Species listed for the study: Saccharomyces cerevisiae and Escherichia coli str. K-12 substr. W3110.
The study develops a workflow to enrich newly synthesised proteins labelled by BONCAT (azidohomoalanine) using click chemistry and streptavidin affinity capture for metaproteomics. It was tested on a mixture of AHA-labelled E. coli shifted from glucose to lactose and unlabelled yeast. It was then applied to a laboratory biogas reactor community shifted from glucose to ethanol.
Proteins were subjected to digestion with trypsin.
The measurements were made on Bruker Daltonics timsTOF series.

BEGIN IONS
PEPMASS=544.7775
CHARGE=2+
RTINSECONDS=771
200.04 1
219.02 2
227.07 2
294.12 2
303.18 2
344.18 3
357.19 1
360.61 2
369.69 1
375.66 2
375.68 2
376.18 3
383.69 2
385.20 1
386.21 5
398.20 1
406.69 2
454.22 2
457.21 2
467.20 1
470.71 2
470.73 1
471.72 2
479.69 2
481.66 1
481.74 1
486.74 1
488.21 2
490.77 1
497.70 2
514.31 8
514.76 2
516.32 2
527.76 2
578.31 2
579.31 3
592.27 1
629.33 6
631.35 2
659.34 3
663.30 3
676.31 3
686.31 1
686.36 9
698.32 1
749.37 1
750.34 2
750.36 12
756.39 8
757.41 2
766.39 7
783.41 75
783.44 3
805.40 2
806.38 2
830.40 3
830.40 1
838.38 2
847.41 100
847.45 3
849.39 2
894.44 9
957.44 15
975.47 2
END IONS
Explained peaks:
* 303.18 = y3 +AGR
* 578.31 = y5 +KM(+15.99)
* 750.36 = y7 +GD
* 375.68 = y7^2+
* 847.41 = y8 +P
* 975.47 = y9 +Q
* 386.21 = y4-64
* 514.31 = y5-64
* 629.33 = y6-64
* 676.31 = y6-17
* 783.41 = y8-64
* 398.20 = internal PGDK
Match: IQPGDKM(+15.99)AGR
Reliability: 98%
PTMs: oxidation on M7; Formula: C44H77N15O15S; Error: -3.7 ppm; Share of listed intensity explained: 62%; Bonds covered: 5 of 9; Protein match: DNA-directed RNA polymerase subunit beta (rpoB, P0A8V4); Position in protein: 1060-1069; Protein's organism: Escherichia coli; Measured neutral mass: 1087.540 Da; Order not shown by the fragments: G4-D5, K6-M7, A8-R10